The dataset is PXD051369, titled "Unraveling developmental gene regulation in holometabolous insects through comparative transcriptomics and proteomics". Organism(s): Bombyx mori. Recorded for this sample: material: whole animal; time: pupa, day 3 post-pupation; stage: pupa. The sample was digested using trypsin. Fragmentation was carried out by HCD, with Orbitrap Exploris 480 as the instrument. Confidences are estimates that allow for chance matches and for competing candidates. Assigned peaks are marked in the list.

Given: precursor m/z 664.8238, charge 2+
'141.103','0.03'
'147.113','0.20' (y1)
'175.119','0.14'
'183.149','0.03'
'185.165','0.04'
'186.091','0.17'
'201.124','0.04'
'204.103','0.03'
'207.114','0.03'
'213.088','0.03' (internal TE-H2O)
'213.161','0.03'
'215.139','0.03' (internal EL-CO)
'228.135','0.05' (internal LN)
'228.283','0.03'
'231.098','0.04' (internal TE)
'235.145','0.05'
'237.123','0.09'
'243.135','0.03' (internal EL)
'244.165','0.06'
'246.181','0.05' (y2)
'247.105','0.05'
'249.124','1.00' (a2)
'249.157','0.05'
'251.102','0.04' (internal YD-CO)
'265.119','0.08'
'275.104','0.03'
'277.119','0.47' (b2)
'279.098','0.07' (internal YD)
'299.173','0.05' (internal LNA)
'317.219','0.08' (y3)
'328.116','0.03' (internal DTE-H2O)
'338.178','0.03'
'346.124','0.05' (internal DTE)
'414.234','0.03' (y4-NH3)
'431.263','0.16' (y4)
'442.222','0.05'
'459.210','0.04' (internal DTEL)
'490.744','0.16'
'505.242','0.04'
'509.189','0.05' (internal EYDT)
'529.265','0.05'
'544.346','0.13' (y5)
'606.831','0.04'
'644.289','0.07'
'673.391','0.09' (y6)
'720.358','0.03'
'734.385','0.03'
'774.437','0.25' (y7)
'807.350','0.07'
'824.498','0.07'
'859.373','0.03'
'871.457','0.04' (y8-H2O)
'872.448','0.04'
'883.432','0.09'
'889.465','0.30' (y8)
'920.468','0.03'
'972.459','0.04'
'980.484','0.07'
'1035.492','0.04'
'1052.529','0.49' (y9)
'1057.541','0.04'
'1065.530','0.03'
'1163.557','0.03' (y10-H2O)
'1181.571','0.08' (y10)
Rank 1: FEYDTELNAVK
Probability correct: 0.99
PTMs: none
Elemental formula: C60H89N13O21
Theoretical neutral mass: 1327.6296 Da
Precursor mass error: +2.6 ppm
Backbone bonds with an ion: 10 of 10
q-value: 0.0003
Residues whose order the peaks leave open: none